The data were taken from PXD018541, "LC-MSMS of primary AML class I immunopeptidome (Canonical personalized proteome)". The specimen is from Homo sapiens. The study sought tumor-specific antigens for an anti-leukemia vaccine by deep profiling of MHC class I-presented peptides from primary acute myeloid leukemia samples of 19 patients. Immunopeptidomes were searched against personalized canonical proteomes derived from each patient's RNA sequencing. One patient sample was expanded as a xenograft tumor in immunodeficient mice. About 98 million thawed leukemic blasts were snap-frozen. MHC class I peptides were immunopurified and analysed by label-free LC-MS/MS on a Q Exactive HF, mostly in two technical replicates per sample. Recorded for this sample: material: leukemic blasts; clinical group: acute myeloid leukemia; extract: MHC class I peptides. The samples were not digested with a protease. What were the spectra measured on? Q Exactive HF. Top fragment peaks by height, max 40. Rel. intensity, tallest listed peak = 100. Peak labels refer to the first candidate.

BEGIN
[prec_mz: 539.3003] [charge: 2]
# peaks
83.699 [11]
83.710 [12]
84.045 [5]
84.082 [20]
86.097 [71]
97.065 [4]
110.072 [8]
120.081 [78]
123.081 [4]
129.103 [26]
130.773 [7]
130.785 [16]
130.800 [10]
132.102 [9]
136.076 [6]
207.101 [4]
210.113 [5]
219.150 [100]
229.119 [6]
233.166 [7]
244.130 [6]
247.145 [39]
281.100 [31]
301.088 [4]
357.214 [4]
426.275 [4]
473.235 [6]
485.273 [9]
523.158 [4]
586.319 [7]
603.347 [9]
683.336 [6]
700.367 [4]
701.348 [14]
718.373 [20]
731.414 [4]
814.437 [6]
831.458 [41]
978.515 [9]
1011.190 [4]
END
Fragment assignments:
y1 +L 132.102
y6 718.373
y7 +I 831.458
y8 +F 978.515
b2 +VF 247.145
b5 +IDK 603.347
b6 +Q 731.414
y2-NH3 229.119
y6-H2O 700.367
y6-NH3 701.348
b5-NH3 586.319
b7-H2O 814.437
a2 219.150
internal DK 244.130
internal IDK 357.214
internal DKQT 473.235
internal IDKQ 485.273
Q-NH3 immonium 84.045
K-NH3 immonium 84.082
L/I immonium 86.097
F immonium 120.081
Peptide call: VFIDKQTNL
Est. probability: 0.99
Modified residues: none; Chemical formula: C49H80N12O15; Monoisotopic mass: 1076.5866 Da; Precursor mass error: -0.5 ppm; Intensity explained: 73%; Backbone bonds with an ion: 6 of 8